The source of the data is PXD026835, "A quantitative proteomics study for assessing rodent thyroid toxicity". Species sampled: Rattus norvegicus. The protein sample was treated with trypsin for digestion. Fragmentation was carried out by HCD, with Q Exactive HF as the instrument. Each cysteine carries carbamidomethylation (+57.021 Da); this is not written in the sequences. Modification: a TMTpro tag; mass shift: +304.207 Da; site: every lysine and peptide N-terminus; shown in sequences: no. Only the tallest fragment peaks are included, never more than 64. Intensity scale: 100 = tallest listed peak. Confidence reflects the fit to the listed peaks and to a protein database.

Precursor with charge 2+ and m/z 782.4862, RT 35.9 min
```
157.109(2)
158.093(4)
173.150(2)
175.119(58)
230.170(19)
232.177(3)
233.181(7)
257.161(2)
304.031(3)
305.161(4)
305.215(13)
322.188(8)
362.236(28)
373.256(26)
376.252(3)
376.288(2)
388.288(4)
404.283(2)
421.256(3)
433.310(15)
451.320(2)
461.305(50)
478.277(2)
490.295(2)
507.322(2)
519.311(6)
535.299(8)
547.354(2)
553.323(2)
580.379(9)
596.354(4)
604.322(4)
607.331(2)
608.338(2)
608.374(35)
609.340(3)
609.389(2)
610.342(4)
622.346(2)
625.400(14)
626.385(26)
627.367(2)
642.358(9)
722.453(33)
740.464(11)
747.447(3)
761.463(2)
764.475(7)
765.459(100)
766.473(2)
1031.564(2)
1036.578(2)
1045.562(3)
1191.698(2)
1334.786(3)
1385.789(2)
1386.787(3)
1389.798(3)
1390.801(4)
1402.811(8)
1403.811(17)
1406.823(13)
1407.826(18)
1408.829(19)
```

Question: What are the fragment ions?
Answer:
  175.119 y1 +R
  373.256 y3 +VV
  642.358 y6 +PGD
  376.252 b1 +A
  490.295 b2 +N
  1191.698 b6
  596.354 b6²⁺
  157.109 y1-H2O
  158.093 y1-NH3
  257.161 y2-NH3
  305.215 tag ion

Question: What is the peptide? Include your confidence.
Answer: {"ANKPGDVVR": "fairly confident, 90%"}

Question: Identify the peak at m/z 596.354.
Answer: The peak at m/z 596.354 belongs to b6²⁺, i.e. the first 6 residues (ANKPGD), charge 2+.

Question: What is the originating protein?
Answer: Cytosol aminopeptidase (Lap3, Q68FS4), residues 343 to 351.

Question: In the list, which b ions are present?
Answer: b1, b2 and b6.